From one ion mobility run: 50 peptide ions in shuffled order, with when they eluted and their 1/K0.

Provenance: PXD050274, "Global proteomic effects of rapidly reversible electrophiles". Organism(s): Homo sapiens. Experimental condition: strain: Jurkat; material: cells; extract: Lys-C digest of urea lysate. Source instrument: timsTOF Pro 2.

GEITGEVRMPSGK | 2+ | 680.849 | 23.9 min | 0.935
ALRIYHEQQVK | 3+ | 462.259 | 18.6 min | 0.770
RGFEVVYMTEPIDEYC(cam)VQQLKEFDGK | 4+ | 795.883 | 40.8 min | 0.968
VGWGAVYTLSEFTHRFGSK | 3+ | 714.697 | 41.9 min | 0.916
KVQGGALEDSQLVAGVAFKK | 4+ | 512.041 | 30.9 min | 0.795
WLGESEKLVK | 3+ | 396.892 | 27.0 min | 0.747
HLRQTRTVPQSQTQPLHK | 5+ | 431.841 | 14.7 min | 0.729
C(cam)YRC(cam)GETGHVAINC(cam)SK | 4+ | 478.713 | 17.3 min | 0.807
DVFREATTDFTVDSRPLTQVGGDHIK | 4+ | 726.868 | 35.7 min | 0.920
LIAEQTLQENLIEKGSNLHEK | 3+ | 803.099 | 31.9 min | 1.012
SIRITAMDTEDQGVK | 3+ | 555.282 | 26.4 min | 0.788
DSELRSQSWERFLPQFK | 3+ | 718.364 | 40.2 min | 0.860
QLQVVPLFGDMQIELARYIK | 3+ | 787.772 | 52.2 min | 0.990
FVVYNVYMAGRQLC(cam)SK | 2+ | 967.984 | 35.5 min | 1.203
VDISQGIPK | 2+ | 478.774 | 26.7 min | 0.792
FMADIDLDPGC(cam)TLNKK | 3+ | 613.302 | 34.5 min | 0.858
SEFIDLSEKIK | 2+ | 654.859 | 32.0 min | 0.960
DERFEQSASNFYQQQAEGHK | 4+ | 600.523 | 27.1 min | 0.825
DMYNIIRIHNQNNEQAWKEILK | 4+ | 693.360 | 37.2 min | 0.908
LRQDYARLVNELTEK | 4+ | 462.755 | 33.2 min | 0.769
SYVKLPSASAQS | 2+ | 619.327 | 26.2 min | 0.890
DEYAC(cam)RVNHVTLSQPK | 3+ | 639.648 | 22.9 min | 0.881
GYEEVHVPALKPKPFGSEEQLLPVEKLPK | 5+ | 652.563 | 34.9 min | 0.931
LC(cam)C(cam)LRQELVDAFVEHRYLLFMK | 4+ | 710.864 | 45.8 min | 0.895
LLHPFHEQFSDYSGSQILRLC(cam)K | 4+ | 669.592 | 34.3 min | 0.962
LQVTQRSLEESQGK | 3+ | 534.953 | 21.4 min | 0.769
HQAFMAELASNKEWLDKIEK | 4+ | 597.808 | 35.9 min | 0.865
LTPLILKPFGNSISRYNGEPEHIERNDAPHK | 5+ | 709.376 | 31.9 min | 0.931
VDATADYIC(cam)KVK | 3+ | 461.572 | 24.9 min | 0.766
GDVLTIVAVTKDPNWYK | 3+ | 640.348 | 39.6 min | 0.884
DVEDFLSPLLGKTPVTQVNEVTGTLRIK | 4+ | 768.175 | 48.1 min | 0.952
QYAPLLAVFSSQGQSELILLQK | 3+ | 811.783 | 52.0 min | 0.997
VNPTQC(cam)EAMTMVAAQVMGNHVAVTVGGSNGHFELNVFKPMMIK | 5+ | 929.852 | 47.0 min | 1.103
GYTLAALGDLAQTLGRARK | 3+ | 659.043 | 41.2 min | 0.936
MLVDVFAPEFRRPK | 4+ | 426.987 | 36.1 min | 0.720
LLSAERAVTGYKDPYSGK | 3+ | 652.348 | 25.9 min | 0.904
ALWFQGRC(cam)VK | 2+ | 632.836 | 28.8 min | 0.941
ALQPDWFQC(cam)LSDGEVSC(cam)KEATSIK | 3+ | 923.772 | 39.5 min | 1.097
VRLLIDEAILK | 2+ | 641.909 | 37.1 min | 0.927
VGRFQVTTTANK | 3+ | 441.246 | 20.3 min | 0.748
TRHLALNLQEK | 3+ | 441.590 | 21.5 min | 0.733
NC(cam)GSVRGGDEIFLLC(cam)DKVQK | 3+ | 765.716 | 31.4 min | 0.976
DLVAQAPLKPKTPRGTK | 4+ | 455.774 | 21.4 min | 0.795
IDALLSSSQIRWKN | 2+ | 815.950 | 33.3 min | 1.078
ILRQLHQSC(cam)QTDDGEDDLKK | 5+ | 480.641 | 18.9 min | 0.773
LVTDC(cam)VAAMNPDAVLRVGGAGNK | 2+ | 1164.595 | 36.8 min | 1.248
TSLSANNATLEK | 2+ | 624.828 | 21.7 min | 0.908
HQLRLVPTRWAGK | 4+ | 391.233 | 24.4 min | 0.718
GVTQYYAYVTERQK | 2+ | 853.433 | 29.5 min | 1.109
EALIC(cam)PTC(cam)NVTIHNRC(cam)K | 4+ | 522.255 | 24.4 min | 0.772